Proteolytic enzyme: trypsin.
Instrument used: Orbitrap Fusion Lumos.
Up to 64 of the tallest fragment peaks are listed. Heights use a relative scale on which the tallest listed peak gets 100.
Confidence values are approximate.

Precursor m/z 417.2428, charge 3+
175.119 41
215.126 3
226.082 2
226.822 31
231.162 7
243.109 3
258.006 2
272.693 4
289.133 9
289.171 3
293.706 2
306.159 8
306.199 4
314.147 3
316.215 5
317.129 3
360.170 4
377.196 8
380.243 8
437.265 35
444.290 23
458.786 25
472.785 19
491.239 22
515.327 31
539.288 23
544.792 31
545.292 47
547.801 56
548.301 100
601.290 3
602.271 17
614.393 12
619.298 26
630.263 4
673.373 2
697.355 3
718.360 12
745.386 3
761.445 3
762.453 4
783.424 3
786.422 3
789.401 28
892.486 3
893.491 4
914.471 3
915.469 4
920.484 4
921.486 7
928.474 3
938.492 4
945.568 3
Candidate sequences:
- [TMTpro]-RAVQNAMR	99%
Mods: a TMTpro tag on the N-terminus | Theoretical neutral mass: 1248.7046 Da | Precursor mass error: +1.6 ppm | Share of listed intensity explained: 42% | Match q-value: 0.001
Ions assigned:
175.119: y1
306.159: y2
377.196: y3
491.239: y4
619.298: y5
718.360: y6
789.401: y7
231.162: b1++
316.215: b3++
380.243: b4++
437.265: b5++
472.785: b6++
289.133: y2-NH3
360.170: y3-NH3
602.271: y5-NH3
515.327: b2-NH3
614.393: b3-NH3
243.109: int(QN)
314.147: int(QNA)
317.129: int(NAM)